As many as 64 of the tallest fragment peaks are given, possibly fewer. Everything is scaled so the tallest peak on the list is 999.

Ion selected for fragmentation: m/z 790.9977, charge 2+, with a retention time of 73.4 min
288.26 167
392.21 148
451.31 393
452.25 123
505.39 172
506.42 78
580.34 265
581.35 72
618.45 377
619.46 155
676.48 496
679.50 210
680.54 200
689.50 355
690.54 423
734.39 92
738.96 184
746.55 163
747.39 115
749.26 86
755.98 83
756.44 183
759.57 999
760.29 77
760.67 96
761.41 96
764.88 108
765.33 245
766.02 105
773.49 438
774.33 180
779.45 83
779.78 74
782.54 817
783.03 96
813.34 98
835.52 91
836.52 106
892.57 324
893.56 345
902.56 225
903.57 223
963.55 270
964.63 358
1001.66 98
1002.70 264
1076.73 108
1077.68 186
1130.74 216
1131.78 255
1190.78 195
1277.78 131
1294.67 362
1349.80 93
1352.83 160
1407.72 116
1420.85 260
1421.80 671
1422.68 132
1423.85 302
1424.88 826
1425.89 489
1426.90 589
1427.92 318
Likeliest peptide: [+304.2071]-SLLAGGVVEK[+304.2071] [confident, 99%]
Modified residues: a TMTpro tag on the N-terminus and a TMTpro tag on K10
Formula: C59[13C]14H127N13[15N]4O20
Monoisotopic mass: 1579.9794 Da
Bonds covered: 8 of 9
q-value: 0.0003
Order taken from the database: G6-V7
Matched peaks: 451.31 is y1; 580.34 is y2; 679.50 is y3; 835.52 is y5; 892.57 is y6; 963.55 is y7; 1076.73 is y8; 392.21 is b1; 505.39 is b2; 618.45 is b3; 689.50 is b4; 746.55 is b5; 902.56 is b7; 1001.66 is b8; 1130.74 is b9; 760.29 is y4-H2O; 761.41 is y4-NH3; 452.25 is y1 isotope; 506.42 is b2 isotope; 581.35 is y2 isotope; 619.46 is b3 isotope

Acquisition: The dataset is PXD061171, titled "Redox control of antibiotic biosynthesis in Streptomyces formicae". The sample was obtained from Streptomyces formicae. Sample conditions: material: whole-cell biomass; medium: SFM agar; time: 5 days growth. The protein sample was treated with trypsin for digestion. The instrument in this experiment was Orbitrap Eclipse; ions were fragmented by CID. Fragment m/z values are accurate only to about 0.5.